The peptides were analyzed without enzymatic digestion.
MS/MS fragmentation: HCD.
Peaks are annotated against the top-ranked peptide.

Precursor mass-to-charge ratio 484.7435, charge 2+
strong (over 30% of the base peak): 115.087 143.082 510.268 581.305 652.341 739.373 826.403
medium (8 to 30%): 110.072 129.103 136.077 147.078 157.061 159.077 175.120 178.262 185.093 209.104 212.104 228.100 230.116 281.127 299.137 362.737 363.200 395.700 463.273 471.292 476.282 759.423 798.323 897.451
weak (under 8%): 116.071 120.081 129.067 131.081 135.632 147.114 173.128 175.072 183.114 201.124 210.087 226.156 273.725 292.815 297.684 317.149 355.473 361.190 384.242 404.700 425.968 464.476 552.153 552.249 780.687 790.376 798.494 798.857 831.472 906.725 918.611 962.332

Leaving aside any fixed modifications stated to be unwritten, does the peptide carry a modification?
No, there is none to report.

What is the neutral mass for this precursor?
967.472 Da, where the mass equals 2 times (m/z − 1.00728).

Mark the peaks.
115.087,a2
120.081,Imm-F
131.081,internal AS-CO
143.082,b2
147.078,internal SS-CO
157.061,internal SS-H2O
159.077,internal AS
175.072,internal SS
175.120,y1
212.104,b3-H2O
230.116,b3
299.137,b4-H2O
317.149,b4
361.190,y7-H2O++
363.200,y3
404.700,y8-H2O++
510.268,y4
581.305,y5
652.341,y6
739.373,y7
826.403,y8
897.451,y9

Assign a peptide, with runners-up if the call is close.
{"AASSAAFSTR": "99%"}

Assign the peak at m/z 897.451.
m/z 897.451, ion y9, the last 9 residues (ASSAAFSTR), charge 1+.